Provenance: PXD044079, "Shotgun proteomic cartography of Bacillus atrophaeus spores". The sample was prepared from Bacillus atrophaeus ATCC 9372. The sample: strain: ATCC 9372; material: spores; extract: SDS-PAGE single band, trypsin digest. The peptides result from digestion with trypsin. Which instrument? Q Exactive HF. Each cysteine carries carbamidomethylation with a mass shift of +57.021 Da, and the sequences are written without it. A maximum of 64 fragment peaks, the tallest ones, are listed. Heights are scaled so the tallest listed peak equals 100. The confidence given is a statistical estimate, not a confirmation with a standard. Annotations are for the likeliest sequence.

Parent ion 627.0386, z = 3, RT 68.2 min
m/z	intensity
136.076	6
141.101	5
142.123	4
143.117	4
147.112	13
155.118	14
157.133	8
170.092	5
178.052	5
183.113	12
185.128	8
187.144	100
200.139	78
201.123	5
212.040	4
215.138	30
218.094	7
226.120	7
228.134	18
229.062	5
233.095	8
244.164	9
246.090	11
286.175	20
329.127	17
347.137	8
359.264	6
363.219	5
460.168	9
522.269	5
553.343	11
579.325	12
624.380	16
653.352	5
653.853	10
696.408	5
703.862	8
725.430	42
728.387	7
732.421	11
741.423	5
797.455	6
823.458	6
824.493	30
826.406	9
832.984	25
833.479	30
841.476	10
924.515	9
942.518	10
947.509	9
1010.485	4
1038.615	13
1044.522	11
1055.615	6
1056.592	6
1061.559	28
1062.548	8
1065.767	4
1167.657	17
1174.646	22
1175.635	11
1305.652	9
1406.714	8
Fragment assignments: y1 = 147.112; int IA-CO = 157.133; int VT-H2O = 183.113; int IA = 185.128; a2 = 187.144; int VT = 201.123; b2 = 215.138; b3 = 286.175; y3 = 359.264; y7^2+ = 363.219; y5 = 553.343; y6 = 624.380; y13-H2O^2+ = 696.408; y7 = 725.430; y14-NH3^2+ = 732.421; y15^2+ = 797.455; b8-H2O = 823.458; y8 = 824.493; y16^2+ = 832.984; y16^2+ M+1 = 833.479; b8 = 841.476; b9-H2O = 924.515; b9 = 942.518; y10 = 1038.615; b10 = 1055.615; y11 = 1167.657
Top hit: TIALANKETLVTAGHIVK 99%
Modifications: none; Elemental formula: C84H147N23O25; Theoretical neutral mass: 1878.0938 Da; Precursor mass error: +0.1 ppm; Explained intensity: 53%; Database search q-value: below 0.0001; From protein: 1-deoxy-D-xylulose 5-phosphate reductoisomerase (dxr, A0ABM5LWK5); Protein positions: 117-134; Taxon: Bacillus atrophaeus; Precursor neutral mass: 1878.094 Da; Residues the ladder does not order: T1-I2, L4-K7, G14-H15, I16-V17